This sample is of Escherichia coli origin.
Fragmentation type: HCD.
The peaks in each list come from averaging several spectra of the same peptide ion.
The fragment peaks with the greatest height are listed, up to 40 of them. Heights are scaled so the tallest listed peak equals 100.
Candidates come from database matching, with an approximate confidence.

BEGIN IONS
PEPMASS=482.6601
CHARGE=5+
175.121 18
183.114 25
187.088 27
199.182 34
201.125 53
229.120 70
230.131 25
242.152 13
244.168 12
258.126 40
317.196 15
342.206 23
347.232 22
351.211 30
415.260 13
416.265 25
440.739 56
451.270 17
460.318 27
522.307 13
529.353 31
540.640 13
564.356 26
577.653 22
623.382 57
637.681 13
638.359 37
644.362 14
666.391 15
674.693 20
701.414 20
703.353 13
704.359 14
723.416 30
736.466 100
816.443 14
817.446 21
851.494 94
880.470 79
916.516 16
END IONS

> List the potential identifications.
1. AWIQYQGFKTEIDKHIYLR (confidence 99%)

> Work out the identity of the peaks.
b2 = 258.126 | y5(2+) = 351.211 | y4 = 564.356 | a2 = 230.131 | y5 = 701.414 | y1 = 175.121 | y3 = 451.270 | y10(2+) = 644.362 | y15(3+) = 637.681 | y6(2+) = 415.260 | y13(3+) = 540.640